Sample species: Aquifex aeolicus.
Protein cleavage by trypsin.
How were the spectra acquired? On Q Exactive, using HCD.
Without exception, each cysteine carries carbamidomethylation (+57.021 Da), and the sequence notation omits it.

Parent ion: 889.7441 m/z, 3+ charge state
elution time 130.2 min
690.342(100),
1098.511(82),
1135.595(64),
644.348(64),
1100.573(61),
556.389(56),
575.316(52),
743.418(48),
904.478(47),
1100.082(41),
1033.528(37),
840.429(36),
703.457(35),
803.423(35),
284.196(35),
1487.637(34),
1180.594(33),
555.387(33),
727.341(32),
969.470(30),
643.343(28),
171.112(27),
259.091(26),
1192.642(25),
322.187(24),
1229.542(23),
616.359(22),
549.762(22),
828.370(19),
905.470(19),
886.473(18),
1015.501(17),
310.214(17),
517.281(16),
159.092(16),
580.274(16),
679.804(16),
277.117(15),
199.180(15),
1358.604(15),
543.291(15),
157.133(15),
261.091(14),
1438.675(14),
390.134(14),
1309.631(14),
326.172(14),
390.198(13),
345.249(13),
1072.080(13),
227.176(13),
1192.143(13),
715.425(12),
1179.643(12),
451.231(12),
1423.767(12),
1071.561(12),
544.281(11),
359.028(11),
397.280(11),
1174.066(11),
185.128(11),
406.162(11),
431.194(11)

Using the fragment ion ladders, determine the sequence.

At charge 3+, a precursor m/z of 889.7441 gives a neutral mass of 2666.210 Da.

y ladder as read from the C-terminus, with water plus a proton (19.018) as the base:
y? 390.198: +371.180 = an unresolved gap
y? 575.316: +185.118 = a gap that may be G + K (this step gives no order)
y? 690.342: +115.026 = a gap consistent with D
y? 803.423: +113.081 = L/I
y? 904.478: +101.055 = T
y? 1033.528: +129.050 = E
y? 1180.594: +147.066 = F
y? 1309.631: +129.037 = E
y? 1438.675: +129.044 = E
Subtracting the last y ion from MH+: 1228.54 = an unresolved gap

b series, reading in from the N-terminus, initial value a proton (1.007):
b2 185.128: +184.121 = a gap that may be A + L/I (this step gives no order)
b3 322.187: +137.059 = H
b4 451.231: +129.044 = E
b5 580.274: +129.043 = E
b6 727.341: +147.067 = F
b7 840.429: +113.088 = L/I
b8 969.470: +129.041 = E
b9 1098.511: +129.041 = E
b10 1229.542: +131.031 = M
b11 1358.604: +129.062 = E
b12 1487.637: +129.033 = E

From these steps alone: [184.121]HEEFLEEMEEFETL[115.026][185.118][371.180]. Leu and Ile weigh the same, so both are written L.

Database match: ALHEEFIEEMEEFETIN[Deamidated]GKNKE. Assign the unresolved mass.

AL accounts for the 184.121 gap (calc. 184.121).
N[Deamidated] accounts for the 115.026 gap (calc. 115.027).
GK accounts for the 185.118 gap (calc. 185.116).
NKE accounts for the 371.180 gap (calc. 371.180).
The whole peptide comes to 2666.206 Da, against 2666.210 measured.

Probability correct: 99%
Identified fragments:
ion	m/z
y6	690.342
b9	1098.511
y5	575.316
y8	904.478
y9	1033.528
b7	840.429
y7	803.423
b12	1487.637
y10	1180.594
b6	727.341
b8	969.470
EE internal	259.091
b3	322.187
b10	1229.542
b9 2+	549.762
y20 3+	828.370
y8-H2O	886.473
y9-H2O	1015.501
b5	580.274
b11 2+	679.804
EF internal	277.117
b11	1358.604
a2	157.133
EM internal	261.091
y12	1438.675
EEM internal	390.134
y11	1309.631
y3	390.198
b4	451.231
b2	185.128
EEF internal	406.162